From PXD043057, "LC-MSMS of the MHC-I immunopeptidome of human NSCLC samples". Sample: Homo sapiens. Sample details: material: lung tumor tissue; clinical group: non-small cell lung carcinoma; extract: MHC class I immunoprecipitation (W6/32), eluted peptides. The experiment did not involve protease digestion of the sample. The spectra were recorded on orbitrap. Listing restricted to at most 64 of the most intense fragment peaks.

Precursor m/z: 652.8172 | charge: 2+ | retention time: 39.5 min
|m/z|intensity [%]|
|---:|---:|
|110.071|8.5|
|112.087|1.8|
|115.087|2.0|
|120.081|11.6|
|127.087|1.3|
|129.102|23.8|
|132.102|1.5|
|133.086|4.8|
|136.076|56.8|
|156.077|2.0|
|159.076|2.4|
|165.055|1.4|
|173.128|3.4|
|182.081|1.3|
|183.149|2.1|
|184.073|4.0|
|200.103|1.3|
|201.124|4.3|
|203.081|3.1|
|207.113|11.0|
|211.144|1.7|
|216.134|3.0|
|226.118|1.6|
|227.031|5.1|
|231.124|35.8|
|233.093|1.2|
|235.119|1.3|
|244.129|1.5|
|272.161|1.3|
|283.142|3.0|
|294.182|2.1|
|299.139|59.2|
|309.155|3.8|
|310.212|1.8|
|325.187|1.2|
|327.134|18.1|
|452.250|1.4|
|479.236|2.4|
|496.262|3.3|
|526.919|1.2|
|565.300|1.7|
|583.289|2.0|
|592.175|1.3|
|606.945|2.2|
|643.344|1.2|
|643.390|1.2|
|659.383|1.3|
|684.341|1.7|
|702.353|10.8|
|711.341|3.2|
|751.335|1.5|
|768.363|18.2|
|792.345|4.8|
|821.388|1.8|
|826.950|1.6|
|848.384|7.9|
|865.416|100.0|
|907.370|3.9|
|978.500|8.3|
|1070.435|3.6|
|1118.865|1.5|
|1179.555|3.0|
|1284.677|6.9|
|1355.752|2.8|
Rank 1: YYIPGQGRSTY
Chance of being right: 0.99
Formula: C60H85N15O18 | Precursor error: +0.1 ppm | Explained intensity: 59% | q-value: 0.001 | From protein: Eukaryotic translation initiation factor 4 gamma 1 (EIF4G1, Q04637) | Position in protein: 103-113 | Protein's organism: Homo sapiens | Observed mass: 1303.620 Da | Order taken from the database: G7-T10
Fragment ions:
Imm-R-NH3	112.087
Imm-Y	136.076
y1	182.081
int(IP-CO)	183.149
int(IP)	211.144
y5-H2O++	283.142
a2	299.139
b2	327.134
int(PGQGR)	496.262
y5	583.289
y6	711.341
y7-NH3	751.335
y7	768.363
y8-NH3	848.384
y8	865.416
y9	978.500